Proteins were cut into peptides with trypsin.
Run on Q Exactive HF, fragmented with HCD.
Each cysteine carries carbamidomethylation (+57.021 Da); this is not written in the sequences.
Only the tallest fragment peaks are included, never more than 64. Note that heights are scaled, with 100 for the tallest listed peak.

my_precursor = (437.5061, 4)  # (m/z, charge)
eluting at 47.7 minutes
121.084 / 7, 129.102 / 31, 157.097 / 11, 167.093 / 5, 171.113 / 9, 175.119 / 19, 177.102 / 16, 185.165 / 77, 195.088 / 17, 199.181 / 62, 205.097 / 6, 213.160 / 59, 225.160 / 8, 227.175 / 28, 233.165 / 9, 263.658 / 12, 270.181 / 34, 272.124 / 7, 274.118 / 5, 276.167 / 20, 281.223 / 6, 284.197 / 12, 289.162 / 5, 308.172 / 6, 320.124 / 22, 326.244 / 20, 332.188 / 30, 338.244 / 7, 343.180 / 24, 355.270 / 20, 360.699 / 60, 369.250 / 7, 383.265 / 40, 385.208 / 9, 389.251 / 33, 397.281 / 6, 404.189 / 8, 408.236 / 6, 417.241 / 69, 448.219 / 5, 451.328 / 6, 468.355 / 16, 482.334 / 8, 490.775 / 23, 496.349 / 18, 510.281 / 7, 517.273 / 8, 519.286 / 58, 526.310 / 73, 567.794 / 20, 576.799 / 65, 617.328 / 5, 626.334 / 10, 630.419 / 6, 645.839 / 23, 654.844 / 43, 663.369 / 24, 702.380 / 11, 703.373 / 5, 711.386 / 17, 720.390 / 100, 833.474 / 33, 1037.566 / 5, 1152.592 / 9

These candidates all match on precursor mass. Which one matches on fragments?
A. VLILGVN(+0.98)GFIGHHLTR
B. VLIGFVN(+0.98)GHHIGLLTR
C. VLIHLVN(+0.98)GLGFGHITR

A. Totals of matched b and y ions: 22 for A, 7 for B and 8 for C.

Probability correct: 99%
Marked peaks: 129.102 is internal GV-CO, 157.097 is internal GV, 167.093 is internal GH-CO, 171.113 is internal LG, 175.119 is y1, 177.102 is internal GF-CO, 185.165 is a2, 195.088 is internal GH, 199.181 is internal LI-CO, 205.097 is internal GF, 213.160 is b2, 227.175 is internal LI, 263.658 is y4^2+, 270.181 is internal LGV, 272.124 is internal GVN(+0.98), 276.167 is y2, 284.197 is internal ILG, 308.172 is internal IGH, 320.124 is internal N(+0.98)GF, 326.244 is b3, 332.188 is y5^2+, 360.699 is y6^2+, 383.265 is internal ILGV, 385.208 is internal LGVN(+0.98), 389.251 is y3, 397.281 is internal LILG, 408.236 is y7-H2O^2+, 417.241 is y7^2+, 468.355 is a5, 490.775 is y8^2+, 496.349 is b5, 510.281 is y9-H2O^2+, 519.286 is y9^2+, 526.310 is y4, 567.794 is y10-H2O^2+, 576.799 is y10^2+, 617.328 is y11-H2O^2+, 626.334 is y11^2+, 645.839 is y12-H2O^2+, 654.844 is y12^2+, 663.369 is y5, 702.380 is y6-H2O, 711.386 is y13^2+, 720.390 is y6, 833.474 is y7, 1037.566 is y9, 1152.592 is y10